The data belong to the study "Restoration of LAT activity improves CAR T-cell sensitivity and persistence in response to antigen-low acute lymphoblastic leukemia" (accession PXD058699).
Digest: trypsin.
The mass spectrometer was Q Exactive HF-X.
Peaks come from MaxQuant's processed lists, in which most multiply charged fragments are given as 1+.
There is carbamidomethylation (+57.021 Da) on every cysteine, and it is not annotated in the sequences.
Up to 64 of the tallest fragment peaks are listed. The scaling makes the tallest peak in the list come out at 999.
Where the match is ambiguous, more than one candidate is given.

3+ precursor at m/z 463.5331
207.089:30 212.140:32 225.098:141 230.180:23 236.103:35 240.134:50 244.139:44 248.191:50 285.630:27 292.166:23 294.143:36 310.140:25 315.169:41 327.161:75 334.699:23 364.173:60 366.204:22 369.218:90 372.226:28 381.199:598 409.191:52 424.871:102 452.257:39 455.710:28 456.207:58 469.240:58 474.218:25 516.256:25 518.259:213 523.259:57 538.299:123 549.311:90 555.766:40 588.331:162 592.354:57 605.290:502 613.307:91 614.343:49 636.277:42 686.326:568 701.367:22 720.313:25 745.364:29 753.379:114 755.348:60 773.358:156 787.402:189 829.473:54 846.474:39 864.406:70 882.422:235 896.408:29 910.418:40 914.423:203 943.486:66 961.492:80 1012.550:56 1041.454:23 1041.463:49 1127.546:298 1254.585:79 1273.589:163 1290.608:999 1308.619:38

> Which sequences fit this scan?
YGRPPDSHHS[+79.9663]R
Assignment confidence: confident, 99%

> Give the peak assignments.
207.089 (internal SH-H2O), 225.098 (internal SH), 244.139 (y(2)-H3PO4), 310.140 (internal PPD), 381.199 (y(3)-H3PO4), 409.191 (y(7)-H3PO4^2), 455.710 (b(8)^2), 518.259 (y(4)-H3PO4), 605.290 (y(5)-H3PO4), 686.326 (b(6)), 720.313 (y(6)-H3PO4), 745.364 (a(7)), 755.348 (b(7)-H2O), 773.358 (b(7)), 882.422 (a(8)), 910.418 (b(8)), 914.423 (y(8)-H3PO4), 1127.546 (y(10)-H3PO4)

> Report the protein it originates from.
Serine/arginine-rich splicing factor 2 (SRSF2, Q01130), residues 92 to 102.

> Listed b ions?
b6, b7 and b8.

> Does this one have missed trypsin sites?
None.